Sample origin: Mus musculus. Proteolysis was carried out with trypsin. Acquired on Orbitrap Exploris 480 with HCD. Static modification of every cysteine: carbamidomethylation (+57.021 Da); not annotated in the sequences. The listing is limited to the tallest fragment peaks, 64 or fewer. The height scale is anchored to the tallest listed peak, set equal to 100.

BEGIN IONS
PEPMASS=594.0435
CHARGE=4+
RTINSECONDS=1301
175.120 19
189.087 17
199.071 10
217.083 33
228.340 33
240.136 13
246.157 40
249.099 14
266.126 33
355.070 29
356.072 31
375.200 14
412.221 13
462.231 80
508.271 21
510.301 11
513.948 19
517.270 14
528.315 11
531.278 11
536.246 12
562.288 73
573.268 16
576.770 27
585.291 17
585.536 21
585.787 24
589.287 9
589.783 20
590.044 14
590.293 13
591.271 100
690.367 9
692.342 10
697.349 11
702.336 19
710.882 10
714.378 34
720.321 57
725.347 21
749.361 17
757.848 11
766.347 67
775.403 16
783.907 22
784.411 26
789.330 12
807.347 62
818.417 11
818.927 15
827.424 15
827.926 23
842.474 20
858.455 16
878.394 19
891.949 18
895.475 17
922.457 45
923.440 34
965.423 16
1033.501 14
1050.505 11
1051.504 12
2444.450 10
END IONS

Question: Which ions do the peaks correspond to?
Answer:
591.271: y5
462.231: y4
766.347: y14 2+
807.347: y7
720.321: y6
246.157: y2
923.440: y17 2+
714.378: b7
217.083: internal ES
784.411: b15 2+ 13C
827.926: b16 2+ 13C
783.907: b15 2+
725.347: y20 3+
842.474: b8
589.783: p-NH3 4+
175.120: y1
878.394: y8
891.949: b17 2+
189.087: internal ES-CO
775.403: b15-NH3 2+
573.268: y5-H2O
965.423: y9
818.927: b16-NH3 2+
827.424: b16 2+
375.200: y3
412.221: b4-NH3
789.330: y7-H2O
697.349: b7-NH3
818.417: b16-H2O 2+
528.315: b5
510.301: b5-H2O
757.848: y14-NH3 2+
199.071: internal ES-H2O

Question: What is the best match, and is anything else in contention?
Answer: KATQVGEKPPKDESASEESEAR
Confidence: very strong, 99%

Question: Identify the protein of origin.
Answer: Vasodilator-stimulated phosphoprotein (Vasp, P70460), residues 272 to 293.

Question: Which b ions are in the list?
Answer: b5, b7, b8, b15, b16 and b17.

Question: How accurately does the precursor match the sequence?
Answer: The m/z calculates to 594.0437, so the error is -0.3 ppm.